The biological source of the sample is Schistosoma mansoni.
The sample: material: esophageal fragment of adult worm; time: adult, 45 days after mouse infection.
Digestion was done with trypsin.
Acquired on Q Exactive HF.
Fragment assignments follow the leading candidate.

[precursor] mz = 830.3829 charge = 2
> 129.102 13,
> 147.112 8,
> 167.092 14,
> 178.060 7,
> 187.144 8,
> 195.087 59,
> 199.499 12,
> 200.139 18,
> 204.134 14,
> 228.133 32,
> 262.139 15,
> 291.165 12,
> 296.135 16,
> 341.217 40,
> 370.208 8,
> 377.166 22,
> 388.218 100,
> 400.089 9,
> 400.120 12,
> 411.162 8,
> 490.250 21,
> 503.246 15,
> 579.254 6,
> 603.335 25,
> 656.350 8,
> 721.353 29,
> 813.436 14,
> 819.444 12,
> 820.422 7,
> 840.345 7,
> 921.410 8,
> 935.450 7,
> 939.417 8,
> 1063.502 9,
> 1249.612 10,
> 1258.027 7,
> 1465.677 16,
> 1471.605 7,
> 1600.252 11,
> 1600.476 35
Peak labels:
m/z 147.112: y1 +K
m/z 204.134: y2 +G
m/z 291.165: y3 +S
m/z 388.218: y4 +P
m/z 503.246: y5 +D
m/z 721.353: y7 +AF
m/z 820.422: y8 +V
m/z 935.450: y9 +D
m/z 1063.502: y10 +Q
m/z 1249.612: y12 +SV
m/z 1465.677: y14 +TD
m/z 195.087: b2 +GH
m/z 296.135: b3 +T
m/z 411.162: b4 +D
m/z 840.345: b8
m/z 939.417: b9 +V
m/z 579.254: b11 2+ +AF
m/z 129.102: y1-H2O
m/z 370.208: y4-H2O
m/z 921.410: b9-H2O
m/z 167.092: a2
m/z 200.139: int. VQ-CO
m/z 228.133: int. VQ
Best match: GHTDSVQDVAFDPSGK, 99%
Elemental formula: C70H106N20O27
Intensity explained: 61%
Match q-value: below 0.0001
Order not fixed by the main ion series: G1-H2, S5-V6, A10-F11